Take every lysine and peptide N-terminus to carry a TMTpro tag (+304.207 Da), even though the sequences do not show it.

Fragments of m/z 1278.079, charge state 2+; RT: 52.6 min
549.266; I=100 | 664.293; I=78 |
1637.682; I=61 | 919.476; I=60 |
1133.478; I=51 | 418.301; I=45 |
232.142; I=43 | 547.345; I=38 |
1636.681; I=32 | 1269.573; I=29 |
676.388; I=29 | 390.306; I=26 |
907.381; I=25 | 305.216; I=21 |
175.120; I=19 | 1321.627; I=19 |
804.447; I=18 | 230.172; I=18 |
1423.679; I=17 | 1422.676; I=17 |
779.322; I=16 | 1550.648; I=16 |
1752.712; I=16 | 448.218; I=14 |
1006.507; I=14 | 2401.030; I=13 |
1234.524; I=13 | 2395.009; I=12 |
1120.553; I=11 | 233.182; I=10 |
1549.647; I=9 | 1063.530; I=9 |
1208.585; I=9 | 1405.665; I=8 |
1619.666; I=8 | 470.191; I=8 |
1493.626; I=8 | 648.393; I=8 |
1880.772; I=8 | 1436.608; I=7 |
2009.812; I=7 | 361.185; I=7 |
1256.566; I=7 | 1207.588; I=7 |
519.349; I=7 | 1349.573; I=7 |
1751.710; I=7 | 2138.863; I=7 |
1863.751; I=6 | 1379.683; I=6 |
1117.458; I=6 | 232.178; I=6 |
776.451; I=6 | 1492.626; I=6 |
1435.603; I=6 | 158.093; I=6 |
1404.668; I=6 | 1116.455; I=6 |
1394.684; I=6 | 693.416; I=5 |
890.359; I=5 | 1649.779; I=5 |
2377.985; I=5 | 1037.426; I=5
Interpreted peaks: 175.12 = y(1) +R; 232.14 = y(2) +G; 361.19 = y(3) +E; 448.22 = y(4) +S; 549.27 = y(5) +T; 664.29 = y(6) +D; 779.32 = y(7) +D; 907.38 = y(8) +Q; 1133.48 = y(10) +PE; 1234.52 = y(11) +T; 1435.60 = y(13) +SN; 1492.63 = y(14) +G; 1549.65 = y(15) +G; 1636.68 = y(16) +S; 1751.71 = y(17) +D; 418.30 = b(1) +L; 547.35 = b(2) +E; 676.39 = b(3) +E; 804.45 = b(4) +Q; 919.48 = b(5) +D; 1006.51 = b(6) +S; 1063.53 = b(7) +G; 1120.55 = b(8) +G; 1207.59 = b(9) +S; 1321.63 = b(10) +N; 1422.68 = b(11) +T; 158.09 = y(1)-NH3; 890.36 = y(8)-NH3; 1116.46 = y(10)-NH3; 1619.67 = y(16)-NH3; 1404.67 = b(11)-H2O; 390.31 = a(1); 519.35 = a(2); 648.39 = a(3); 776.45 = a(4); 1394.68 = a(11); 1269.57 = prec-NH3++; 470.19 = internal-PEQD; 305.22 = cleaved tag; 1117.46 = y(10)-NH3 iso1; 1208.59 = b(9) iso1; 1405.67 = b(11)-H2O iso1; 1423.68 = b(11) iso1; 1436.61 = y(13) iso1; 1493.63 = y(14) iso1; 1550.65 = y(15) iso1; 1637.68 = y(16) iso1
Match: LEEQDSGGSNTPEQDDTSEGR
Chance of being right: 99%
Mods: only the fixed ones | Molecular formula: C94[13C]7H160N28[15N]2O47 | Protein's organism: Mus musculus

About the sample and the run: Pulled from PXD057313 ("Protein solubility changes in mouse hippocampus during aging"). The biological source of the sample is Mus musculus. Recorded for this sample: run type: fraction series; material: hippocampus; fraction: 8. The protease used was trypsin. Acquisition: HCD on Orbitrap Exploris 480.